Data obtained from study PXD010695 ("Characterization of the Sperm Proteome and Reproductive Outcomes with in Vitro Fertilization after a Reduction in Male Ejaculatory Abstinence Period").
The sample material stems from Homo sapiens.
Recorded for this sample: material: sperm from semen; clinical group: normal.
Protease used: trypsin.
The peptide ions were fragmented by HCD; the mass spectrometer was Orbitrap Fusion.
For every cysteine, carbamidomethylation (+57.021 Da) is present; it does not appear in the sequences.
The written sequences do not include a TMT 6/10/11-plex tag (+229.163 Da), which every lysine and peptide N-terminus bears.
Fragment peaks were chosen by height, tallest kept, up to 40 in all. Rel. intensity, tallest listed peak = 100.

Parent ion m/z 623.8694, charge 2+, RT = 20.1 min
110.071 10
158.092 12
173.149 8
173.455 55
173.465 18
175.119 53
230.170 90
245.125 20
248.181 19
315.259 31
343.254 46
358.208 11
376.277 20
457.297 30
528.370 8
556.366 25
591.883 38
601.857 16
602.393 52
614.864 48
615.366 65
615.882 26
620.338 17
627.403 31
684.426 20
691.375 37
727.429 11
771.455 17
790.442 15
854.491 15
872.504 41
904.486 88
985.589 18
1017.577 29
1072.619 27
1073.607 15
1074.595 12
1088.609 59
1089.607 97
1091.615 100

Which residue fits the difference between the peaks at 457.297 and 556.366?
The match is valine (V): gap 99.069, residue mass 99.068.

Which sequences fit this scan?
LNVAGSTLSR (confidence 99%)

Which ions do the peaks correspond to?
175.119 is y1 | 620.338 is y6 | 691.375 is y7 | 790.442 is y8 | 904.486 is y9 | 343.254 is b1 | 457.297 is b2 | 556.366 is b3 | 627.403 is b4 | 684.426 is b5 | 771.455 is b6 | 872.504 is b7 | 985.589 is b8 | 1072.619 is b9 | 158.092 is y1-NH3 | 245.125 is y2-NH3 | 358.208 is y3-NH3 | 854.491 is b7-H2O | 315.259 is a1 | 528.370 is a3 | 614.864 is precursor-H2O 2+ | 230.170 is whole tag | 615.366 is precursor-H2O 2+ iso1

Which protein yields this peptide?
Actin-like protein 10 (ACTL10, Q5JWF8), residues 45 to 54.

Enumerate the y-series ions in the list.
y1, y6, y7, y8 and y9.

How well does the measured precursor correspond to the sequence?
The mass error is -0.1 ppm, as the calculated m/z is 623.8695.

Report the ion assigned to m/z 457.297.
m/z 457.297 is assigned as b2, that is, the first 2 residues (LN), charge 1+.